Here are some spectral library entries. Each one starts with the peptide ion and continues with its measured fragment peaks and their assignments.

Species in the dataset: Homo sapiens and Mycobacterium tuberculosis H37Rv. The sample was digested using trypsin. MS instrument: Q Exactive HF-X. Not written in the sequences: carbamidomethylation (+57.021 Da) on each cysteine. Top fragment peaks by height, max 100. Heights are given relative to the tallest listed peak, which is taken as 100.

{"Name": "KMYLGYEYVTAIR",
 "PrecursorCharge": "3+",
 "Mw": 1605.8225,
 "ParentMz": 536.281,
 "moz": [101.071,102.055,104.053,110.071,112.087,115.086,116.070,119.049,120.081,127.086,129.065,129.102,130.049,130.065,130.086,136.075,141.065,141.101,143.117,145.097,147.112,155.117,157.133,158.092,159.076,159.091,170.059,173.091,173.128,175.118,183.112,185.128,185.164,187.107,193.097,197.127,199.179,201.123,213.159,214.117,216.097,221.091,226.081,227.174,229.117,232.140,233.164,235.143,240.133,244.092,244.164,247.107,247.142,249.159,251.102,258.144,265.117,267.114,271.176,275.207,277.153,288.202,293.112,299.059,322.186,323.190,334.174,342.212,343.159,350.134,359.239,416.259,423.203,443.259,460.286,514.369,517.311,519.245,541.342,559.354,583.206,593.309,613.437,625.338,626.280,682.276,689.864,722.418,728.377,747.375,756.374,809.440,822.422,833.448,851.460,857.418,867.402,885.415,1048.477,1052.508],
 "height": [4,16,3,15,3,3,2,5,28,2,2,32,2,6,5,100,2,3,2,2,8,2,4,5,2,10,3,4,9,28,3,3,11,4,5,2,3,9,4,2,3,3,2,3,2,2,2,8,2,5,2,2,3,3,3,2,3,2,8,3,3,8,4,2,17,24,2,2,2,3,15,3,3,3,64,2,2,3,2,29,3,10,2,2,3,2,2,24,2,3,11,3,2,2,4,2,3,16,6,4],
 "ann": ["","Imm-E","Imm-M","","Imm-R-NH3","","","","","","","","","","","Imm-Y","","","","internal-TA-CO","","","internal-AI-CO","y1-NH3","","","","internal-TA","internal-VT-CO","y1","internal-VT-H2O","internal-AI","","","internal-GY-CO","","","internal-VT","","","","internal-GY","","","","","","","","","","","","internal-YL-CO","","","internal-YE-CO","","y2-NH3","","internal-YL","y2","internal-YE","","","","internal-YLG","y3-NH3","","internal-GYE","y3","","b3","y4-NH3","y4","","","","y5-H2O","y5","","b5","","","","","","y6","a6","","b6","","","y7-H2O","y7","a7","b7-H2O","b7","b8",""]}
Confidence in the match: firm, 99%

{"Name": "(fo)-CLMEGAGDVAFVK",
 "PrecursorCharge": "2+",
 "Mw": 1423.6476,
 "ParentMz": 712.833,
 "moz": [101.071,102.055,103.055,104.053,110.071,120.081,129.102,130.086,136.076,143.118,147.113,155.081,157.133,159.113,169.133,171.113,173.128,175.119,183.113,185.128,185.165,187.108,188.074,189.033,191.118,197.128,199.180,200.103,201.123,204.134,209.103,211.108,213.087,215.139,219.113,219.149,221.128,226.082,226.118,226.155,227.175,229.118,233.095,233.165,234.123,243.134,244.092,244.165,246.181,251.150,258.145,261.090,261.159,272.172,274.122,285.134,301.186,302.116,313.187,314.133,318.111,318.181,329.194,343.160,351.202,375.133,377.202,386.182,393.249,412.146,412.218,430.229,433.157,443.174,464.287,529.297,537.267,562.199,563.356,589.282,600.336,618.285,619.222,677.365,703.361,735.403,747.405,816.403,817.403,824.429,863.461,954.458,971.496,974.495,992.503,1042.533,1068.504,1113.576,1123.541,1241.634],
 "height": [11,7,5,12,33,100,38,17,19,9,23,4,7,3,3,5,31,10,5,5,3,3,3,6,9,3,5,4,14,6,4,16,6,9,8,5,5,3,3,4,3,4,5,10,3,6,5,9,6,3,5,11,5,10,13,4,12,49,3,3,3,4,3,3,6,5,6,4,7,4,4,5,9,3,8,4,3,3,6,11,4,3,3,3,3,10,3,3,4,7,22,3,8,4,12,7,3,8,5,3],
 "ann": ["","Imm-E","","Imm-M","","Imm-F","y1-H2O","y1-NH3","","","y1","","","","","","","","","","","","","b1","","","","","","","","","","","","","","","","","","","","","","","internal-AGD","","y2","","","","","","a2","","","b2","","","internal-MEG","internal-VAF","","internal-AGDV","","","","","y3","","","","b3","","y4","","","b4","y5","","","","b5","","","y7","","","","","y9","","","y10-H2O","y10","","","","y11",""]}
Confidence in the match: good, 90%

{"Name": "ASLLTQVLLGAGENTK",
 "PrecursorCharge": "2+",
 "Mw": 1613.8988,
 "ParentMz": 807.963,
 "moz": [101.071,102.055,110.071,120.081,129.066,129.102,130.065,130.086,136.075,141.065,143.118,147.112,157.133,159.076,159.091,166.086,169.133,171.112,173.128,175.119,185.128,187.107,196.144,197.128,199.107,199.180,201.123,207.112,213.160,214.155,215.139,224.139,225.123,227.102,227.175,228.134,230.113,235.107,235.119,235.144,242.149,244.165,246.155,248.160,254.149,259.092,272.160,277.118,311.171,312.155,326.170,329.181,332.193,340.186,355.197,357.249,362.203,364.148,377.197,380.171,385.244,406.160,413.217,431.228,441.213,442.265,468.281,469.251,481.294,486.293,490.280,548.267,596.341,619.303,621.320,676.324,717.308,734.404,747.890,789.409,798.895,860.935,861.439,881.472,902.493,929.418,952.442,961.998,962.501,1001.558,1010.514,1016.444,1042.463,1112.600,1121.546,1129.621,1139.557,1230.666,1286.629,1373.657],
 "height": [14,7,24,100,6,25,8,7,30,4,5,9,4,3,23,3,6,8,5,17,5,4,21,25,9,5,8,10,5,31,5,14,8,14,3,4,6,5,7,5,16,4,6,6,30,6,12,10,10,7,4,9,4,5,4,5,9,5,8,5,5,7,5,3,6,4,4,8,4,4,9,13,4,8,20,41,4,17,4,21,11,4,9,24,25,6,5,5,13,12,27,4,4,7,4,7,20,16,14,45],
 "ann": ["Imm-Q","Imm-E","","","","y1-H2O","","y1-NH3","","b2-H2O","","y1","","b2","","","","","","","","","","","","","","","","","","","","","","","","","","","internal-LGA","a3","","y2","b3-H2O","","b3","","internal-TQV-H2O","","","internal-TQV","","","","a4","y3","","","","b4","","","","","internal-LTQV","b5-H2O","","","b5","","y5","b6-H2O","y6","","y7","","","","y8","","","","","y9","","","","","y10","","","","y11-NH3","","y11","","y12","",""]}
Confidence in the match: good, 90%